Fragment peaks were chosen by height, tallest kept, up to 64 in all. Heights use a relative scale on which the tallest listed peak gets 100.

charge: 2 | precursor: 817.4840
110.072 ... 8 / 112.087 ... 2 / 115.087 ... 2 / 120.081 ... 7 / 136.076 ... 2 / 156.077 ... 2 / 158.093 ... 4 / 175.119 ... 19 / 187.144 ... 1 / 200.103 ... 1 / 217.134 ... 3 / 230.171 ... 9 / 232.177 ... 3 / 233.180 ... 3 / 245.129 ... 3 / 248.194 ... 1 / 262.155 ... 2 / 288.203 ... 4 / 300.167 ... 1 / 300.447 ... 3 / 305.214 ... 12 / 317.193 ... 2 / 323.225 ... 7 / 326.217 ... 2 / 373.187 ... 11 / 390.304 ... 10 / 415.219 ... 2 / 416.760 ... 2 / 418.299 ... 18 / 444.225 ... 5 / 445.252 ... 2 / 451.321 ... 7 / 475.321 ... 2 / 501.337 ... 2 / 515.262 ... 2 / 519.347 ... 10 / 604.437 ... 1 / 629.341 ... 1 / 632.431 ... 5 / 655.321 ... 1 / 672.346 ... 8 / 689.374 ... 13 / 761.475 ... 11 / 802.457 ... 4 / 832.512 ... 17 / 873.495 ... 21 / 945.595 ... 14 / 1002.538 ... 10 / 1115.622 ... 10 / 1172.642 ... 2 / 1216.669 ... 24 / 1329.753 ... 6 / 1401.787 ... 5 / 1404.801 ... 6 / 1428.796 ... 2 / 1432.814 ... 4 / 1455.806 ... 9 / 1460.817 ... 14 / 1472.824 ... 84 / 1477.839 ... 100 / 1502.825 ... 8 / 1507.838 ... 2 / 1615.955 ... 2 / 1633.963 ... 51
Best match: [+304.2071]-LTIEALPFQAAR
Probability correct: 99%
Molecular formula: C69[13C]7H125N17[15N]2O20
Precursor error: +0.7 ppm
Bonds covered: 9 of 11
Measured neutral mass: 1632.953 Da
Stretches of unproven order: P7-F8
Fragment annotation: 112.087 (immonium R-17) | 120.081 (immonium F) | 158.093 (y1-17) | 175.119 (y1) | 300.167 (y3-17) | 305.214 (cleaved tag) | 317.193 (y3) | 373.187 (int PFQ) | 390.304 (a1) | 415.219 (int TIEA) | 418.299 (b1) | 444.225 (int PFQA) | 445.252 (y4) | 501.337 (b2-18) | 515.262 (int PFQAA) | 519.347 (b2) | 604.437 (a3) | 632.431 (b3) | 672.346 (y6-17) | 689.374 (y6) | 761.475 (b4) | 802.457 (y7) | 832.512 (b5) | 873.495 (y8) | 945.595 (b6) | 1002.538 (y9) | 1115.622 (y10) | 1216.669 (y11) | 1633.963 (p)

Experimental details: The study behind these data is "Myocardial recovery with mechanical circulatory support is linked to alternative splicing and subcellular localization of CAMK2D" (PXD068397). Sampled organism(s): Homo sapiens. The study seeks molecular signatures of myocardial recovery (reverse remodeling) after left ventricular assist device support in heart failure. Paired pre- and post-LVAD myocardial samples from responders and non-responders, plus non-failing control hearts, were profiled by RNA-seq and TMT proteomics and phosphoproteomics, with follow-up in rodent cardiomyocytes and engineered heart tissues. The protease here was trypsin. The instrument was Q Exactive HF-X. Charge deconvolution was applied to those fragments whose charge was readable.